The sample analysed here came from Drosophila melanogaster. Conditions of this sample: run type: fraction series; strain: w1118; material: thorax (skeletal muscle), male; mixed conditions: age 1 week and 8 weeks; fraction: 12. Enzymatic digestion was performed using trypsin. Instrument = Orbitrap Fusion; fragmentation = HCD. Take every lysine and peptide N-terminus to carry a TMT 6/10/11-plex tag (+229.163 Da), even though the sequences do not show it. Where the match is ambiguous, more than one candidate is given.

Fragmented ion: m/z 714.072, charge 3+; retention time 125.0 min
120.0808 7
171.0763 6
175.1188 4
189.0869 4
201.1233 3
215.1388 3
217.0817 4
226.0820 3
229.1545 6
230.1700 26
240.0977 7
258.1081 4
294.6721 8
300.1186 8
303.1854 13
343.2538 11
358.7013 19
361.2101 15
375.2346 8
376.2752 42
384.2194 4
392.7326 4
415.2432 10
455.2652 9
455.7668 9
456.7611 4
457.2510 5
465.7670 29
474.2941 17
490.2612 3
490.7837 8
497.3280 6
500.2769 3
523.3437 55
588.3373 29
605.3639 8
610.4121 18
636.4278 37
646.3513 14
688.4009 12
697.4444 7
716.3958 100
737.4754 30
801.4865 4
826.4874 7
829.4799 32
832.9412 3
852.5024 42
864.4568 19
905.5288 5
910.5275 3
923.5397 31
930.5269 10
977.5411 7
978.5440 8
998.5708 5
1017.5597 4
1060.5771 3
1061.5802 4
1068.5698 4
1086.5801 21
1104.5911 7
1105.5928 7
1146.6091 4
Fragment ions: F immonium at 120.0808 | int(TS-H2O) at 171.0763 | int(TS) at 189.0869 | int(SL) at 201.1233 | int(IT) at 215.1388 | int(DT) at 217.0817 | cleaved tag at 230.1700 | b1 at 361.2101 | y1 at 376.2752 | b2 at 474.2941 | y2 at 523.3437 | b3 at 588.3373 | y3 at 636.4278 | a4 at 688.4009 | b4 at 716.3958 | y4 at 737.4754 | a5 at 801.4865 | b5 at 829.4799 | y5 at 852.5024 | y6-H2O at 905.5288 | y6 at 923.5397 | b6 at 930.5269 | b7 at 1017.5597 | b8-H2O at 1086.5801 | b8 at 1104.5911 | b8 13C at 1105.5928
Matches:
1. MLNQITSSLADTLFK 99%
Share of listed intensity explained: 65%
Backbone bonds with an ion: 14 of 14